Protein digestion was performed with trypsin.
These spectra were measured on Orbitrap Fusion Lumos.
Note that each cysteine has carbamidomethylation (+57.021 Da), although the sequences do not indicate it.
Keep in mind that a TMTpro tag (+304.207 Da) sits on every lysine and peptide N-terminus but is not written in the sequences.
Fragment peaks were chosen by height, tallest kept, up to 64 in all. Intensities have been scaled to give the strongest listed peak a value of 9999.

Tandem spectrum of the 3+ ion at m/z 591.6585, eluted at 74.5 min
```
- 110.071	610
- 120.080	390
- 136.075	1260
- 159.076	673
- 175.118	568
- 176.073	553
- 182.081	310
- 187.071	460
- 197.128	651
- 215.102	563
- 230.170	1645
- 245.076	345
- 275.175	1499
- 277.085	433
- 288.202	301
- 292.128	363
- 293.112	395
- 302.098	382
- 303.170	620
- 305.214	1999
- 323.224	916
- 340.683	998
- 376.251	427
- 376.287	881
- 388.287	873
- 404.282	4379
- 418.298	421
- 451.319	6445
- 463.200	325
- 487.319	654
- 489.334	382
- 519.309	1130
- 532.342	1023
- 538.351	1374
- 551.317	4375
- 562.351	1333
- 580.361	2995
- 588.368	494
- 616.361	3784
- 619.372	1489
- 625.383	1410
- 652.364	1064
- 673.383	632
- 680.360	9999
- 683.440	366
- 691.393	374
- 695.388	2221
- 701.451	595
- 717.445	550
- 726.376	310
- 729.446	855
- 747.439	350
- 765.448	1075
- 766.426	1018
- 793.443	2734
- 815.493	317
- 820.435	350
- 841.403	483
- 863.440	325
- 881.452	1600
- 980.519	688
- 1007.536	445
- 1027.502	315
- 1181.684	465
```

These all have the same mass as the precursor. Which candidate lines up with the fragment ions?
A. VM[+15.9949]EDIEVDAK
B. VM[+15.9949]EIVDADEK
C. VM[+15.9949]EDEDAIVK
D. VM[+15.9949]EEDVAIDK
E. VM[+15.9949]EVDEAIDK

B (VM[+15.9949]EIVDADEK). The counts of b and y ions that match are 4 for A, 11 for B, 4 for C, 4 for D and 4 for E.

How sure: very strong, 99%
Peaks accounted for:
  451.32 y1
  580.36 y2
  695.39 y3
  766.43 y4
  881.45 y5
  980.52 y6
  404.28 b1
  551.32 b2
  680.36 b3
  793.44 b4
  1007.54 b6
  562.35 y2-H2O
  863.44 y5-H2O
  487.32 b2-CH4SO
  616.36 b3-CH4SO
  729.45 b4-CH4SO
  376.29 a1
  652.36 a3
  765.45 a4
  159.08 DA-CO internal
  187.07 DA internal
  215.10 VD internal
  245.08 DE internal
  277.09 M[+15.9949]E internal
  302.10 DAD internal
  305.21 cleaved tag